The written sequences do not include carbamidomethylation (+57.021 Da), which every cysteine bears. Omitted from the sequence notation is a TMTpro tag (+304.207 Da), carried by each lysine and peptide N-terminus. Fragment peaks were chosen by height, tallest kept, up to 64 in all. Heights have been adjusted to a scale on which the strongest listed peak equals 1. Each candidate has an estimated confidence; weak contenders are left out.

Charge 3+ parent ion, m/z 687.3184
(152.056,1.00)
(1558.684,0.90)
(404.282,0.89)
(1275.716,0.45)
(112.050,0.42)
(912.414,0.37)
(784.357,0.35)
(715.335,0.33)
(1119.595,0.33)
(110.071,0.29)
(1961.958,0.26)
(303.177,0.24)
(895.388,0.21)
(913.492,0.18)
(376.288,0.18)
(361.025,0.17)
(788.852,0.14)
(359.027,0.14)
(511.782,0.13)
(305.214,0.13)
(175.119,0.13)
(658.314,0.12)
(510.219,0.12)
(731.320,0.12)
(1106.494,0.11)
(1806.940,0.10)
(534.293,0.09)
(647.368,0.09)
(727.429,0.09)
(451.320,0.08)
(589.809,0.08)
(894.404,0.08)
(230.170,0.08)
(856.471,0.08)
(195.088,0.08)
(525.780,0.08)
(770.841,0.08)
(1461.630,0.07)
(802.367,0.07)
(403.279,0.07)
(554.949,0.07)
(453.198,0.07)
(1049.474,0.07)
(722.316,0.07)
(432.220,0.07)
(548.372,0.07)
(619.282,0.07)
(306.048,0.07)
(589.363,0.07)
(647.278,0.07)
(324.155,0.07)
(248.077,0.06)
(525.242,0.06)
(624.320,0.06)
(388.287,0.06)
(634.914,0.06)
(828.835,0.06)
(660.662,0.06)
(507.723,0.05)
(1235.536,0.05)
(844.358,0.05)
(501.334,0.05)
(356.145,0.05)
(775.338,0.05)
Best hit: VPPEEGHQS[+79.9663]GPEEQR
Estimated confidence: almost certain
Modifications: phosphorylation on S9
Chemical formula: C77[13C]7H132N23[15N]2O33P
Calculated monoisotopic mass: 2058.9333 Da
Error: +0.1 ppm
Share of listed intensity explained: 54%
Cleavages seen: 12 of 14
Protein: Capping protein-inhibiting regulator of actin dynamics (Cracd, Q5PR69)
Protein's organism: Mus musculus
Neutral mass: 2058.933 Da
Stretches of unproven order: P3-E4, P11-E12
Assignments:
ion	m/z
Imm-H	110.071
y1	175.119
int. GH	195.088
y2	303.177
whole tag	305.214
int. PPE	324.155
int. PEE	356.145
a1	376.288
b1	404.282
y3	432.220
int. PPEE	453.198
b2	501.334
int. PPEEG	510.219
y9-H3PO4++	525.242
b7++	525.780
b8++	589.809
b9-H3PO4++	624.320
int. PPEEGH	647.278
y5	658.314
y6	715.335
b4	727.429
y13-H3PO4++	731.320
y7-H3PO4	784.357
y14++	828.835
b5	856.471
y8-H3PO4	912.414
b6	913.492
y9-H3PO4	1049.474
y10-H3PO4	1106.494
y11-H3PO4	1235.536
y13-H3PO4	1461.630
y14-H3PO4	1558.684

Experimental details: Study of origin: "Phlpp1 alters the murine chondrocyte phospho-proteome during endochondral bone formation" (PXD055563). The sample was sourced from Mus musculus. Conditions of this sample: material: chondrocytes; extract: phosphopeptide enriched (Fe-NTA); fraction: 04. The protein sample was treated with trypsin for digestion. The instrument was Orbitrap Fusion Lumos.